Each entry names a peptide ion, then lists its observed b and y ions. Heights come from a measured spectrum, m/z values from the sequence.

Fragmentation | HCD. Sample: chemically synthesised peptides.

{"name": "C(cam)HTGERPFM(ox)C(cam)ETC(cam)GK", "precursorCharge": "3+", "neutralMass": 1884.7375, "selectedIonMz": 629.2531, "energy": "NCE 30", "masses": [147.113, 204.134, 298.097, 364.165, 399.145, 465.213, 573.225, 744.307, 794.831, 863.361, 870.323, 901.321, 1145.442], "heights": [16, 13, 71, 9, 11, 10, 2, 35, 100, 3, 3, 19, 3], "assignment": ["y1", "y2", "b2", "y3", "b3", "y4", "y9++", "y12++", "y13++", "y14++", "b14++", "y7", "y9"]}

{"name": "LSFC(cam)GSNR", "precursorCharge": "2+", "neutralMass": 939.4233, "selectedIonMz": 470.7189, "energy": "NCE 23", "masses": [175.119, 201.123, 348.192, 370.661, 433.215, 508.222, 740.314, 827.346], "heights": [4, 100, 91, 16, 52, 3, 21, 14], "assignment": ["y1", "b2", "b3", "y6++", "y4", "b4", "y6", "y7"]}

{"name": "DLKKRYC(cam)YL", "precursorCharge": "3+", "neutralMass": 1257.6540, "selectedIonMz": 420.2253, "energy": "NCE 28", "masses": [132.102, 229.118, 295.165, 402.740, 482.755, 515.779, 564.287, 572.321, 964.503], "heights": [56, 9, 7, 4, 28, 40, 100, 4, 4], "assignment": ["y1", "b2", "y2", "b6++", "b7++", "y7++", "b8++", "y8++", "b7"]}

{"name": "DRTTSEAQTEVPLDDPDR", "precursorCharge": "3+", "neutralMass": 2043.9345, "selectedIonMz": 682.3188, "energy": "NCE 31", "masses": [175.119, 381.175, 387.199, 414.198, 445.204, 463.733, 474.231, 495.728, 502.226, 560.249, 561.263, 617.253, 690.305, 730.337, 761.342, 827.389, 889.401, 926.458, 990.449, 1055.500, 1119.491, 1156.548, 1218.560], "heights": [12, 6, 42, 33, 1, 3, 1, 9, 10, 1, 3, 13, 18, 10, 15, 100, 18, 13, 4, 4, 30, 4, 12], "assignment": ["y1", "b7++", "y3", "y7++", "b8++", "y8++", "b4", "b9++", "y4", "b10++", "b5", "y5", "b6", "y6", "b7", "y7", "b8", "y8", "b9", "y9", "b10", "y10", "b11"]}

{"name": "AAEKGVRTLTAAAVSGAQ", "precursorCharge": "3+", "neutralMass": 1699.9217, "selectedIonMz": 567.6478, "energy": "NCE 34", "masses": [143.081, 147.076, 218.114, 272.124, 275.135, 362.167, 400.219, 407.233, 457.241, 461.235, 463.775, 514.298, 549.817, 556.309, 585.336, 620.854, 670.388, 712.410, 713.904, 742.415, 777.934, 813.458, 926.542, 1027.589, 1098.627, 1169.664, 1240.701, 1339.769, 1483.823], "heights": [10, 100, 17, 3, 4, 5, 1, 1, 2, 1, 2, 8, 24, 2, 56, 69, 8, 1, 2, 4, 1, 1, 2, 4, 5, 7, 17, 1, 1], "assignment": ["b2", "y1", "y2", "b3", "y3", "y4", "b4", "b8++", "b5", "y5", "b9++", "b10++", "b11++", "b6", "b12++", "b13++", "b14++", "b7", "b15++", "b16++", "b17++", "b8", "b9", "b10", "b11", "b12", "b13", "b14", "b16"]}